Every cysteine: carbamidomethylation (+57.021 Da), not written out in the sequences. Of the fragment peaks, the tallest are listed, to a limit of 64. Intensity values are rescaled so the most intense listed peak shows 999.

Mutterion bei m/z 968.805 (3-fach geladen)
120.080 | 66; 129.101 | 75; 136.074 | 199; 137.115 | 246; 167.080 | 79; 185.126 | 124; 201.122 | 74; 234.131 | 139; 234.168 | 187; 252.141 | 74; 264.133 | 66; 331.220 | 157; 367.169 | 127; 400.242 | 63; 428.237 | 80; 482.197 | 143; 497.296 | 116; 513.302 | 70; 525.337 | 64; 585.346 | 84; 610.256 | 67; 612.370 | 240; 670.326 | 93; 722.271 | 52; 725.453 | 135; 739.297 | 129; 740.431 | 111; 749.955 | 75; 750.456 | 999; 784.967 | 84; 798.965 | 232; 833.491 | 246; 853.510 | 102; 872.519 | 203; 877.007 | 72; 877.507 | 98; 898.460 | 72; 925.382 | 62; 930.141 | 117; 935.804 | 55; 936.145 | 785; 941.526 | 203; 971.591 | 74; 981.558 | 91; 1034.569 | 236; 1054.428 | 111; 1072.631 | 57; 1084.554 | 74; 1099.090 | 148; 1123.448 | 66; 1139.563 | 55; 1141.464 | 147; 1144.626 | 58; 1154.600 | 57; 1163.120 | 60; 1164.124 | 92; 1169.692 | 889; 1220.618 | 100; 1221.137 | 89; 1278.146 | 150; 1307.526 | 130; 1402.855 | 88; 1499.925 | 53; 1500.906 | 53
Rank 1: DK[+8.0142]DDQEWESPS[+79.9663]PPK[+8.0142]PTVFISGVIAR[+10.0083] (confident)
Modifications: a heavy SILAC label on K2, phosphorylation on S11, a heavy SILAC label on K14 and a heavy SILAC label on R25
Formula: C107[13C]18H193N24[15N]8O44P
Intensity explained: 76%
Bond coverage: 18 of 24
Protein's organism: Homo sapiens
Residues whose order the peaks leave open: D1-K2, P10-S11, P13-K14, G21-A24
Annotation:
* 750.456 = y14(2+)
* 1169.692 = y11
* 936.145 = precursor-H3PO4(3+)
* 833.491 = y16-H3PO4(2+)
* 612.370 = y6
* 1034.569 = y19-H3PO4(2+)
* 872.519 = y8
* 941.526 = y18-H3PO4(2+)
* 234.168 = internal PK[+8.0142]
* 331.220 = internal PPK[+8.0142]
* 1278.146 = y23-H3PO4(2+)
* 1099.090 = y20-H3PO4(2+)
* 1141.464 = b9
* 482.197 = b4
* 234.131 = b2-H2O
* 725.453 = y7
* 1307.526 = b11-H3PO4
* 739.297 = b6
* 367.169 = b3
* 185.126 = y1
* 1054.428 = b8
* 1220.618 = y22-H3PO4(2+)
* 877.507 = y17-H3PO4(2+) isotope
* 1221.137 = y22-H3PO4(2+) isotope
* 1402.855 = y13
* 784.967 = y15-H3PO4(2+)
* 585.346 = y11(2+)
* 252.141 = b2
* 971.591 = y9
* 201.122 = internal TV
* 877.007 = y17-H3PO4(2+)
* 610.256 = b5
* 120.080 = immonium F
* 1123.448 = b9-H2O
* 525.337 = y5
* 925.382 = b7
* 1163.120 = y21-H3PO4(2+)
* 1072.631 = y10
* 1139.563 = y20-NH3(2+)
* 1500.906 = y14 isotope
* 1499.925 = y14
* 722.271 = b6-NH3

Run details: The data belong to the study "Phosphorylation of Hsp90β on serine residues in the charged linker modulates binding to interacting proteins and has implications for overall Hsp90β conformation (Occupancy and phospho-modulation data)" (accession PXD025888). Origin (species): Homo sapiens. Instrument = Orbitrap Fusion.